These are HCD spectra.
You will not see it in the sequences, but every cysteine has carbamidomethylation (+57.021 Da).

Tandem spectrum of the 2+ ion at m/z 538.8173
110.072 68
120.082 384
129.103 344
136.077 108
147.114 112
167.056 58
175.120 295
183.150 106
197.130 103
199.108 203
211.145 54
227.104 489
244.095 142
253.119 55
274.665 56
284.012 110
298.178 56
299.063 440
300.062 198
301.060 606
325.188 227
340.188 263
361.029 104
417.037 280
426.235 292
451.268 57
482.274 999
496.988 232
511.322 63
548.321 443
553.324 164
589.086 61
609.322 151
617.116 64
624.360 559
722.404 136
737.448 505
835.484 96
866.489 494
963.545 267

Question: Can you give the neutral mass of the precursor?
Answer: 1075.620 Da, found by subtracting 1.00728 from the m/z and multiplying the difference by 2.

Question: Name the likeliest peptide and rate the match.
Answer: IPEIAQLHR 0.99

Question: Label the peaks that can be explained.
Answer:
175.120 → y1+
553.324 → y4+
624.360 → y5+
737.448 → y6+
866.489 → y7+
963.545 → y8+
482.274 → y8++
211.145 → b2+
340.188 → b3+
183.150 → a2+
110.072 → Imm-H

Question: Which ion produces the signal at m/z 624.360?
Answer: What appears at m/z 624.360 is y5+, namely the last 5 residues (AQLHR), charge 1+.

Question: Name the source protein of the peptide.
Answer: Pleckstrin homology domain-containing family G member 5 (PLEKHG5, O94827), residues 387 to 395.